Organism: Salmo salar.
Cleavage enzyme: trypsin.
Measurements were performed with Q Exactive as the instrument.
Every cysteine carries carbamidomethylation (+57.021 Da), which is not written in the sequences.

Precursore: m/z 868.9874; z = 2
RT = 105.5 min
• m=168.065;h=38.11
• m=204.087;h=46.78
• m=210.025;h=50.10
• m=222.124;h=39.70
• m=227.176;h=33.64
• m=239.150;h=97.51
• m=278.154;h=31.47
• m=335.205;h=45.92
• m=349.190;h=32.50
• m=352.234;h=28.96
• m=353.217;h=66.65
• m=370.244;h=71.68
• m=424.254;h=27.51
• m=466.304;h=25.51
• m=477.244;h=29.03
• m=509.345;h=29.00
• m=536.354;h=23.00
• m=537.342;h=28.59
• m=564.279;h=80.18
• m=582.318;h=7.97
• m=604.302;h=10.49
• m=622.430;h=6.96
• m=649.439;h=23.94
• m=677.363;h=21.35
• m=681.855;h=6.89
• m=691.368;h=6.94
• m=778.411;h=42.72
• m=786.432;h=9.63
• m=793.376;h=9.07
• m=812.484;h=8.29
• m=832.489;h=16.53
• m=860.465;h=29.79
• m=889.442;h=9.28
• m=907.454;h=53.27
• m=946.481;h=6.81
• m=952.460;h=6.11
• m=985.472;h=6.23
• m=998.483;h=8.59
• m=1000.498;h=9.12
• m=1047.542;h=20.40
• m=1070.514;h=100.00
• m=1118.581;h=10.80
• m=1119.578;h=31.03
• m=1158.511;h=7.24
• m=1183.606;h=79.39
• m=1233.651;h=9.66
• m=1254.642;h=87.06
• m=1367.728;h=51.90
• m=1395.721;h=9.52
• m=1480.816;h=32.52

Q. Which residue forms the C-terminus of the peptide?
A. It is lysine (K).

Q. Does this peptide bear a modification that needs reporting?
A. No reportable modification.

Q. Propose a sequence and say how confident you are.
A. QKLLALYETISQAMK, 99%

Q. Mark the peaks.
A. internal LL (227.176), b2-H2O (239.150), y2 (278.154), y3 (349.190), b3-H2O (352.234), b3-NH3 (353.217), b3 (370.244), b4-NH3 (466.304), y4 (477.244), b5-H2O (536.354), b5-NH3 (537.342), y5 (564.279), b6-H2O (649.439), y6 (677.363), y7 (778.411), prec-NH3 2+ (860.465), y8-H2O (889.442), y8 (907.454), y9 (1070.514), y10 (1183.606), y11 (1254.642), y12 (1367.728), y13 (1480.816)

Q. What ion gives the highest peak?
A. m/z 1070.514: y9, the last 9 residues (YETISQAMK), charge 1+.